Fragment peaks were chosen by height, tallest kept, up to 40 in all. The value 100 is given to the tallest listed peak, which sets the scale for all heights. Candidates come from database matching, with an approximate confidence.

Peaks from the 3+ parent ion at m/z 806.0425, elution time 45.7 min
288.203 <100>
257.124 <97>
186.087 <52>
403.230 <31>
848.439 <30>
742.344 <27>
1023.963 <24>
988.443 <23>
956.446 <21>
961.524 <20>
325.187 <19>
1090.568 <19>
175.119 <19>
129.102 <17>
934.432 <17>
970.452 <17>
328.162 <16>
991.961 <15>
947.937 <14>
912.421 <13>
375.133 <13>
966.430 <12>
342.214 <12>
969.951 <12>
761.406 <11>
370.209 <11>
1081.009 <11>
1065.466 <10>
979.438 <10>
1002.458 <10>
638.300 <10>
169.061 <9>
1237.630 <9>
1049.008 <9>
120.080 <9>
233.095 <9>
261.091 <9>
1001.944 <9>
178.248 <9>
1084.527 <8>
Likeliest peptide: ANAIAPGFIETAM(+15.99)TQQLSDDIR and a calcium ion in place of two protons (+37.947 Da), position not fixed by the fragments - 35%
Labelled peaks: immonium F at 120.080, b2-NH3 at 169.061, y1 at 175.119, b2 at 186.087, b3 at 257.124, y2 at 288.203, a4 at 342.214, b4 at 370.209, y3 at 403.230, y11-H2O²⁺ at 638.300, y17-CH4SO²⁺ at 956.446, y17-H2O²⁺ at 979.438, y17²⁺ at 988.443, y18-CH4SO²⁺ at 991.961, y18²⁺ at 1023.963

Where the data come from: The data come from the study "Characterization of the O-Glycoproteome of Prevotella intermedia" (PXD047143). Taxonomy: Prevotella intermedia ATCC 25611 = DSM 20706. Recorded for this sample: strain: ATCC 25611. The protein sample was treated with trypsin for digestion. Note that the data were acquired on Orbitrap Fusion Lumos with HCD fragmentation.